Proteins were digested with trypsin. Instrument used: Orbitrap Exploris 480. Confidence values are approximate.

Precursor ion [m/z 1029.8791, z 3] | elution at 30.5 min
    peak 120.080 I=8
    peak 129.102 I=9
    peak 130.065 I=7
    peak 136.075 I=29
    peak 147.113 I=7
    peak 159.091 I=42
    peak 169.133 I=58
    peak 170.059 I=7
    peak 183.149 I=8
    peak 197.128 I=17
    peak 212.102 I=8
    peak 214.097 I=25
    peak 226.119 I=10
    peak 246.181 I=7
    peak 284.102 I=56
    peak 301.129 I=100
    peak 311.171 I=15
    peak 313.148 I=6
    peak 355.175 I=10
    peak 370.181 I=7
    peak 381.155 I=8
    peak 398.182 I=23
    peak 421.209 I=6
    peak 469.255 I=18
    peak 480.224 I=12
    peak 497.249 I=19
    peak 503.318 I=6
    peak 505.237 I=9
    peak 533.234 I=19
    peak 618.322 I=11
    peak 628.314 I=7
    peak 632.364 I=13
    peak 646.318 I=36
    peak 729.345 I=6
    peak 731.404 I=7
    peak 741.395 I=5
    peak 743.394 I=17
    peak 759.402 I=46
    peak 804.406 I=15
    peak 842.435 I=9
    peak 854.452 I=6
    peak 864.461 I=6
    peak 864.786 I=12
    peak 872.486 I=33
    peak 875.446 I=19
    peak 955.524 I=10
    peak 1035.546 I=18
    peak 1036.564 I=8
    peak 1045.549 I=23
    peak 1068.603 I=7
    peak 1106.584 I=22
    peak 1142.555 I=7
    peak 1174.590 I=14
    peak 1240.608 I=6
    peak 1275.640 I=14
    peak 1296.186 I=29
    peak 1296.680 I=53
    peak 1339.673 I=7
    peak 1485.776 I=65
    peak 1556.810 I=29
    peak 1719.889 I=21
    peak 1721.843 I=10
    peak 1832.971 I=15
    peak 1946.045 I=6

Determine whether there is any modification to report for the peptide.
Negative.

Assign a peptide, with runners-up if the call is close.
WNPVPGASGYLILYAPLTEGLAGDEKEVK
ID confidence: 90%

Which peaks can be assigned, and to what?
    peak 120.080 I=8 none
    peak 129.102 I=9 y1-H2O
    peak 130.065 I=7 none
    peak 136.075 I=29 imm. Y
    peak 147.113 I=7 y1
    peak 159.091 I=42 imm. W
    peak 169.133 I=58 internal-PV-CO
    peak 170.059 I=7 none
    peak 183.149 I=8 none
    peak 197.128 I=17 internal-PV
    peak 212.102 I=8 internal-NP
    peak 214.097 I=25 none
    peak 226.119 I=10 internal-PGA
    peak 246.181 I=7 y2
    peak 284.102 I=56 b2-NH3
    peak 301.129 I=100 b2
    peak 311.171 I=15 internal-NPV
    peak 313.148 I=6 internal-PGAS
    peak 355.175 I=10 none
    peak 370.181 I=7 none
    peak 381.155 I=8 b3-NH3
    peak 398.182 I=23 b3
    peak 421.209 I=6 internal-SGYL
    peak 469.255 I=18 a4
    peak 480.224 I=12 b4-NH3
    peak 497.249 I=19 b4
    peak 503.318 I=6 y4
    peak 505.237 I=9 none
    peak 533.234 I=19 internal-PGASGY
    peak 618.322 I=11 none
    peak 628.314 I=7 none
    peak 632.364 I=13 y5
    peak 646.318 I=36 none
    peak 729.345 I=6 none
    peak 731.404 I=7 none
    peak 741.395 I=5 none
    peak 743.394 I=17 y14++
    peak 759.402 I=46 none
    peak 804.406 I=15 y7
    peak 842.435 I=9 none
    peak 854.452 I=6 none
    peak 864.461 I=6 none
    peak 864.786 I=12 none
    peak 872.486 I=33 none
    peak 875.446 I=19 y8
    peak 955.524 I=10 none
    peak 1035.546 I=18 none
    peak 1036.564 I=8 none
    peak 1045.549 I=23 y10
    peak 1068.603 I=7 none
    peak 1106.584 I=22 none
    peak 1142.555 I=7 b11
    peak 1174.590 I=14 y11
    peak 1240.608 I=6 none
    peak 1275.640 I=14 y12
    peak 1296.186 I=29 y25++
    peak 1296.680 I=53 y25++ isotope
    peak 1339.673 I=7 none
    peak 1485.776 I=65 y14
    peak 1556.810 I=29 y15
    peak 1719.889 I=21 y16
    peak 1721.843 I=10 none
    peak 1832.971 I=15 y17
    peak 1946.045 I=6 y18

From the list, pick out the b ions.
b2, b3, b4 and b11.